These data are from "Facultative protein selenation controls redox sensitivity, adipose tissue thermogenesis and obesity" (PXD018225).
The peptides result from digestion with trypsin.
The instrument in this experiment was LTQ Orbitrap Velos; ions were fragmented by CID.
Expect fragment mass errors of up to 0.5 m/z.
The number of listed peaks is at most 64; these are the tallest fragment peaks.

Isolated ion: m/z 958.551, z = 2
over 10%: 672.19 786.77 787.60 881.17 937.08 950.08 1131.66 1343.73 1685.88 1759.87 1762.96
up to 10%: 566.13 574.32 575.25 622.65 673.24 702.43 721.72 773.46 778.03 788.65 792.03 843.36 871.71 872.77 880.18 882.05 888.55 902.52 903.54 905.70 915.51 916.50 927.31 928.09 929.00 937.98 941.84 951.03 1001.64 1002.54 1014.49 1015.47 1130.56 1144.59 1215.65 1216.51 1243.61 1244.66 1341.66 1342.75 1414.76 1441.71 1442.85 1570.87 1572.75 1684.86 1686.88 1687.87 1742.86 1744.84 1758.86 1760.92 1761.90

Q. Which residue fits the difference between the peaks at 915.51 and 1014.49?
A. Between the peaks lies a gap of 98.98, matching valine (V), for which the residue mass is 99.07.

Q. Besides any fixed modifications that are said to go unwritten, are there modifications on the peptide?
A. Yes, this peptide has a TMT 6/10/11-plex tag on the N-terminus and a TMT 6/10/11-plex tag on K2.

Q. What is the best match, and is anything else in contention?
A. [TMT6plex]-DK[TMT6plex]AEVELVVQDGR 0.99

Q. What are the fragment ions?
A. y5 at 574.32 | b7^2 at 622.65 | b8^2 at 672.19 | b2 at 702.43 | b3 at 773.46 | y12^2 or y7 at 786.77 | b4 at 902.52 | b4 isotope at 903.54 | y8 at 915.51 | b5 at 1001.64 | y9 at 1014.49 | b6 at 1130.56 | a7 at 1215.65 | b7 at 1243.61 | b8 at 1342.75 | b9 at 1441.71 | b11 at 1684.86

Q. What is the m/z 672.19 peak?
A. The ion b8^2 accounts for m/z 672.19: the first 8 residues (DKAEVELV), charge 2+.